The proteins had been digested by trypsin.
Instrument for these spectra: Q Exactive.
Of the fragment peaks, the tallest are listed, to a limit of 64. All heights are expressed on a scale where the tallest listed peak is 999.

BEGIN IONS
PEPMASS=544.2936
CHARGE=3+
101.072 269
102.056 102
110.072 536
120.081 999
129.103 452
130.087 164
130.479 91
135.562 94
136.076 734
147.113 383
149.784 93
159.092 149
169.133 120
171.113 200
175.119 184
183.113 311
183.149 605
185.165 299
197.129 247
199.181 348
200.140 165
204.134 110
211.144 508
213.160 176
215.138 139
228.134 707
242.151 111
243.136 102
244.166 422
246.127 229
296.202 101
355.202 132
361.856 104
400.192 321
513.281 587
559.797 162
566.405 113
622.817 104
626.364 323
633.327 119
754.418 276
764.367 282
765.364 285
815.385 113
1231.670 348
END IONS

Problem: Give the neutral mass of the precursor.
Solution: It comes to 1629.859 Da, via (m/z − 1.00728) × 3.

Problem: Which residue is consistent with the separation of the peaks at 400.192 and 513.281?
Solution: The spacing of 113.089 matches leucine or isoleucine (L/I), whose residue mass is 113.084.

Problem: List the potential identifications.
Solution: RNEILQLMM(ox)IEPK, probability 90% or RNEILQLM(ox)MIEPK, probability 10%
These differ only in where the modification sits.

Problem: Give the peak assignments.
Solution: 147.11 -> y(1); 244.17 -> y(2); 633.33 -> y(5); 764.37 -> y(6); 559.80 -> y(9)++; 1231.67 -> y(10); 400.19 -> b(3); 513.28 -> b(4); 626.36 -> b(5); 754.42 -> b(6); 129.10 -> y(1)-H2O; 130.09 -> y(1)-NH3; 355.20 -> y(3)-H2O; 101.07 -> Imm-Q; 102.06 -> Imm-E

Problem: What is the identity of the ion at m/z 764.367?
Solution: The signal at m/z 764.367 corresponds to y(6), namely the last 6 residues (MMIEPK), charge 1+.

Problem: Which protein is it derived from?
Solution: Vegetative protein 296 (sufC, P80866), residues 155 to 167.